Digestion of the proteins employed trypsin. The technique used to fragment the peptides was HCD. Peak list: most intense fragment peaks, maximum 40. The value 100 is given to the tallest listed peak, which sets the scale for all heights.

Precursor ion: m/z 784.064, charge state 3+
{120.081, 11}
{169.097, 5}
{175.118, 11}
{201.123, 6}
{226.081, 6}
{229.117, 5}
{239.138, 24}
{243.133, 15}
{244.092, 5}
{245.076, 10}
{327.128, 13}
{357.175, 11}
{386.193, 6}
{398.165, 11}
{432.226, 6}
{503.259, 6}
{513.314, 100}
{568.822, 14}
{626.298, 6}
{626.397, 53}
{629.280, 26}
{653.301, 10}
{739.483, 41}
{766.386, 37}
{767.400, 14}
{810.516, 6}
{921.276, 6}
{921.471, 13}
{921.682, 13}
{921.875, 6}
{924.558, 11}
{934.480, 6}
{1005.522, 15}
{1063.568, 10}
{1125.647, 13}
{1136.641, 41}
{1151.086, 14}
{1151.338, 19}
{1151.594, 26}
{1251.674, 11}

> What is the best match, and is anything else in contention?
[Acetyl]-TLENELDELDPDNALLPAGLR
ID confidence: 99%

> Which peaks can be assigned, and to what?
169.097 = int PA | 175.118 = y1 | 201.123 = int LD-CO | 226.081 = int EN-H2O | 229.117 = int LD | 239.138 = b2-H2O | 243.133 = int LE | 244.092 = int EN | 245.076 = int DE | 327.128 = int PDN | 357.175 = int LEN | 386.193 = b3 | 398.165 = int PDNA | 513.314 = y5 | 568.822 = y11^2+ | 626.397 = y6 | 629.280 = b5 | 739.483 = y7 | 810.516 = y8 | 924.558 = y9 | 1136.641 = y11 | 1251.674 = y12

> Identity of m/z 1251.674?
That's y12 at m/z 1251.674, in other words the last 12 residues (DPDNALLPAGLR), charge 1+.